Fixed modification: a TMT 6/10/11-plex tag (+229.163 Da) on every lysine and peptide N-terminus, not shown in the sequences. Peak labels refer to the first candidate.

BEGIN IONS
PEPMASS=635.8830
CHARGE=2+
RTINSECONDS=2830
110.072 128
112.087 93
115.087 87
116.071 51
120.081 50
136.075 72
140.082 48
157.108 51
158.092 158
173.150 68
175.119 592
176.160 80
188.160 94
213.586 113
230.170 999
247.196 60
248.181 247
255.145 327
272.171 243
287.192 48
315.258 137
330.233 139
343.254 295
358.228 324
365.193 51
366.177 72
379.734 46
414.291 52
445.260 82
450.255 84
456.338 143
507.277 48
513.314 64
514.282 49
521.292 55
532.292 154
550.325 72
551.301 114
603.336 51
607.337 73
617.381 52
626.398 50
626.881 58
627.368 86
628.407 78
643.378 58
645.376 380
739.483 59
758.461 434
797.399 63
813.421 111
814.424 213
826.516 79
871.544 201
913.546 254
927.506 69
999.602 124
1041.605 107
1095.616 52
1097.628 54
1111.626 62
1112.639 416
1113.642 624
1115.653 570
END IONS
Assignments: 112.087 immonium R-NH3; 157.108 y1-H2O; 158.092 y1-NH3; 175.119 y1; 230.170 cleaved tag; 255.145 y2-NH3; 272.171 y2; 330.233 a1; 358.228 b1; 445.260 b2; 513.314 y4; 514.282 b3-H2O; 532.292 b3; 617.381 a4; 626.398 y5; 626.881 p-H2O++; 627.368 p-NH3++; 645.376 b4; 739.483 y6; 758.461 b5; 826.516 y7; 871.544 b6; 913.546 y8; 999.602 b7
Top hit: QSSIIIQPR
ID confidence: 99%
Could also be: none
Mods: only the fixed ones
Formula: C53[13C]4H100N15[15N]O16
Calculated mass: 1269.7608 Da
Precursor error: -7.3 ppm
Share of listed intensity explained: 51%
Backbone bonds with an ion: 8 of 8
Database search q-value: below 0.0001
Source protein: Myotilin (MYOT, A0A9L0SLA5)
Protein positions: 347-355
Neutral mass: 1269.751 Da
Residues whose order the peaks leave open: none

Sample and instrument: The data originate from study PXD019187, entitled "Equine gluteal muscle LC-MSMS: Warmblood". Sample organism: Equus caballus. Sample conditions: strain: Warmblood; material: gluteus medius muscle; mixed groups: myofibrillar myopathy and control horses in one TMT10 set; extract: RIPA buffer protein extract, tryptic peptides. Proteolysis was carried out with trypsin. The experiment used Q Exactive HF as its mass spectrometer.